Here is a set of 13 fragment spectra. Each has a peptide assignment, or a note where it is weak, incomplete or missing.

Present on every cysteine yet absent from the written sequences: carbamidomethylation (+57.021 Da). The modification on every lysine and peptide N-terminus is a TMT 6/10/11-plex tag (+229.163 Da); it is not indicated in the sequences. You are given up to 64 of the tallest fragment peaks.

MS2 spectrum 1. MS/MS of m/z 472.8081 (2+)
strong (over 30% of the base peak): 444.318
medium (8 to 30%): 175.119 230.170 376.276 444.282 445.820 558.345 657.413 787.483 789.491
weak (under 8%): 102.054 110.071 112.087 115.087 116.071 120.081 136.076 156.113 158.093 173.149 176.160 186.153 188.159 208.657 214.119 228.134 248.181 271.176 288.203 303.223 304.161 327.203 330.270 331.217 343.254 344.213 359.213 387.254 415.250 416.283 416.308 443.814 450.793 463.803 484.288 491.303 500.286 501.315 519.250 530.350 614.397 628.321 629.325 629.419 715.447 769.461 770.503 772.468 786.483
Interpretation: TGLGVIR
Chance of being right: 65%
Could also be: n/a
Fragment matches: imm. R-NH3 = 112.087, y1-NH3 = 158.093, y1 = 175.119, internal GLG = 228.134, whole tag = 230.170, y2-NH3 = 271.176, y2 = 288.203, a1 = 303.223, internal GLGV = 327.203, b1 = 331.217, precursor-H2O++ = 463.803, a4 = 530.350, b4 = 558.345, y6 = 614.397, a5 = 629.419, b5 = 657.413, b6 = 770.503

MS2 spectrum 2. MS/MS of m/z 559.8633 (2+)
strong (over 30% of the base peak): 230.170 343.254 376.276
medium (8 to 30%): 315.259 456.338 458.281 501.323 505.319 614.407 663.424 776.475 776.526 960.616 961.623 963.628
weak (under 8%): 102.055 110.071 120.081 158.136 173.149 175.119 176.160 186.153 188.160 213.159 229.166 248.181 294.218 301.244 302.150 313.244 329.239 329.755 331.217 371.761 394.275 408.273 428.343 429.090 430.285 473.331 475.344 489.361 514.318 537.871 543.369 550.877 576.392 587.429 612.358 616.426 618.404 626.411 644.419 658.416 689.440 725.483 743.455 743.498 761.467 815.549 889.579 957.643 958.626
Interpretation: unidentified

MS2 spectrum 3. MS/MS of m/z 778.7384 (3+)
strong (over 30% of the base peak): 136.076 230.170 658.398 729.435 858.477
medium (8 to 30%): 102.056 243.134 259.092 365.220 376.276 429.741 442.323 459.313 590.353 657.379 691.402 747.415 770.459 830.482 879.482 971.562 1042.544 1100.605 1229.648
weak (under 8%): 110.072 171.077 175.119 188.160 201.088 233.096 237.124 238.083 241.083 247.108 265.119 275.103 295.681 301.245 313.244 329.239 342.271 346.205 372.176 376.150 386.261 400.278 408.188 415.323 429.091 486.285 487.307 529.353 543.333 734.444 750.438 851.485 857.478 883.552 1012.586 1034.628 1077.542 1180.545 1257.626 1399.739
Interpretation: VISEAELEEYTSTM(ox)EK isolated at M+1
Chance of being right: 90%
Could also be: n/a
Bond coverage: 10 of 15; Stretches of unproven order: Y10-E15
Fragment matches: imm. E = 102.056, imm. Y = 136.076, internal EA = 201.088, whole tag = 230.170, internal YT-CO = 237.124, internal EE-H2O = 241.083, internal EL = 243.134, internal YT-H2O = 247.108, internal EE = 259.092, internal YT = 265.119, a1 = 301.245, b1 = 329.239, internal ELE = 372.176, y1 = 376.276, b2 = 442.323, y2-H2O = 487.307, b3 = 529.353, b4 = 658.398, b5 = 729.435, a6 = 830.482, b6 = 858.477, b7 = 971.562, b8 = 1100.605, b9 = 1229.648

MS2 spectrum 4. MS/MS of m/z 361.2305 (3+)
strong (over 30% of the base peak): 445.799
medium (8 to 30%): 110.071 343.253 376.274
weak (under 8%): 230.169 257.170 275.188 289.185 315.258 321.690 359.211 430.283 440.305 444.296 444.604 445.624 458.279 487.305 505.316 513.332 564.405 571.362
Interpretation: unidentified

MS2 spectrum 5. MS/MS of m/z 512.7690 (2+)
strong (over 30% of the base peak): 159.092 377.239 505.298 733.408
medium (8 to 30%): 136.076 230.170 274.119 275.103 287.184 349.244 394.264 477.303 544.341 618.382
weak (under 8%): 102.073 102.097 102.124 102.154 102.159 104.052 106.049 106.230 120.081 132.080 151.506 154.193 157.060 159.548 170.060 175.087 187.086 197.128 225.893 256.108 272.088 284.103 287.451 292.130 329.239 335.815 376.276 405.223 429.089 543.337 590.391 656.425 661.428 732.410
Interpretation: not identified

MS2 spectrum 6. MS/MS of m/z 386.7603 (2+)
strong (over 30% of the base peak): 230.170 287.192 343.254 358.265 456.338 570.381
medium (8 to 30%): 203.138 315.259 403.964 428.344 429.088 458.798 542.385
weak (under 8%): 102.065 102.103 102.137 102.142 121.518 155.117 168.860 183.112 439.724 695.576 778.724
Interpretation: no peptide assigned

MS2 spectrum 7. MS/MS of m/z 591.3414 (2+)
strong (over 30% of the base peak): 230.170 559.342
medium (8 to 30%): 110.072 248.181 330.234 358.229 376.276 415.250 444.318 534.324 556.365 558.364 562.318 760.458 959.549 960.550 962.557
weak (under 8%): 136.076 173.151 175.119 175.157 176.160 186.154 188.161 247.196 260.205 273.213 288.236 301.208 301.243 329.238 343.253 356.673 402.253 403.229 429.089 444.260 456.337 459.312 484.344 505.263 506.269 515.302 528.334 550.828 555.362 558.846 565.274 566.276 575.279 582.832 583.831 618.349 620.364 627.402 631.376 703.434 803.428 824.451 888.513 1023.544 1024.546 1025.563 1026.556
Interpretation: no confident match

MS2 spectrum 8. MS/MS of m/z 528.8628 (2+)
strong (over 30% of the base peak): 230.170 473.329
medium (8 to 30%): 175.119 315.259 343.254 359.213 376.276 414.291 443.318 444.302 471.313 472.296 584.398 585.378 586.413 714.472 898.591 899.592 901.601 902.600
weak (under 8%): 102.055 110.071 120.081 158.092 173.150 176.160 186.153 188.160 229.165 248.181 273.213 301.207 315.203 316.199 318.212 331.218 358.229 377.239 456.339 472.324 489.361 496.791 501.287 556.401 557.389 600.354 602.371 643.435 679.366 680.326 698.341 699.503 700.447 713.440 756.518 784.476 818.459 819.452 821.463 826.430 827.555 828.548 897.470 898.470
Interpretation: unassigned

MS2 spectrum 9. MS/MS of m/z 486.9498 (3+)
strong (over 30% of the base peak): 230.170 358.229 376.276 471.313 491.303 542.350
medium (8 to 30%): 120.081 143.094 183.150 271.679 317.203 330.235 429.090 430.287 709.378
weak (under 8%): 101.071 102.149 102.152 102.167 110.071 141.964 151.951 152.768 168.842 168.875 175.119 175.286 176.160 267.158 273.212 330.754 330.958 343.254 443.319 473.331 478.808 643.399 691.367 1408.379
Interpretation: none found

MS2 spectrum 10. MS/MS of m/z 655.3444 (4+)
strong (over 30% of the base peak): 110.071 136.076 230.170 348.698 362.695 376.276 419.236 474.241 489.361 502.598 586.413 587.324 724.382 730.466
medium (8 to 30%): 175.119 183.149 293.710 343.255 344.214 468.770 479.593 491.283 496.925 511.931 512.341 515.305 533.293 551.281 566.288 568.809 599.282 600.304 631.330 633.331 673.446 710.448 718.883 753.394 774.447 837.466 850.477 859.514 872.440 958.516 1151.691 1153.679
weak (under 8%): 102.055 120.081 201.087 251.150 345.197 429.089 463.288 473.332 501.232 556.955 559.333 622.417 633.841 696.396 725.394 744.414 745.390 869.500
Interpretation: unidentified

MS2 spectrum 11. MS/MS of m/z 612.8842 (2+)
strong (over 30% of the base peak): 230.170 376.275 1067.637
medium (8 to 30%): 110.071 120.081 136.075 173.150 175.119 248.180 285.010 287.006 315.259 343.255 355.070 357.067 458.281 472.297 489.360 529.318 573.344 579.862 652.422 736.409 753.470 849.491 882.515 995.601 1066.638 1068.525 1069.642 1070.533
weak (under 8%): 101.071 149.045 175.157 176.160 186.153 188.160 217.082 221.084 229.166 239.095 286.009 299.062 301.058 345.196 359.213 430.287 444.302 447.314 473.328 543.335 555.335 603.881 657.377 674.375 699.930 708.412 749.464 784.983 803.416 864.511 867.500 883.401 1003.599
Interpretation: not identified

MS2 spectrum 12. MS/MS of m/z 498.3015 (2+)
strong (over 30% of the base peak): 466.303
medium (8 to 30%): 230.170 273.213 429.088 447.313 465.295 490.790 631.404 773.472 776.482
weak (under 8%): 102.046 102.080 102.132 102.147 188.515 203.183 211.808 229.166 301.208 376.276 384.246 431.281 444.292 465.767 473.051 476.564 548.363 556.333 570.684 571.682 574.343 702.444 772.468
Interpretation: unknown

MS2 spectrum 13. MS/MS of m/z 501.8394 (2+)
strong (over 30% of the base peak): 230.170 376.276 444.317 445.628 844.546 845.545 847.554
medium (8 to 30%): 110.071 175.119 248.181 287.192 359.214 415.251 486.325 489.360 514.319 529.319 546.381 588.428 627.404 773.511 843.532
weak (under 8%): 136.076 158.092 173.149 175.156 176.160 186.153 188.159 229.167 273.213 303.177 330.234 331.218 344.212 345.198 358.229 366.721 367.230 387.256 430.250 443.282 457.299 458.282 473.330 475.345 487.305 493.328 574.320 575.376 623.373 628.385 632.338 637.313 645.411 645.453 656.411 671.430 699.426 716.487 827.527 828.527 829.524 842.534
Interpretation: none found

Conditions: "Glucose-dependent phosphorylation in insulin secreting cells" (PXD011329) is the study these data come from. Origin (species): Rattus norvegicus. Peptides were produced with trypsin as the protease. Acquisition was done on LTQ Orbitrap Elite.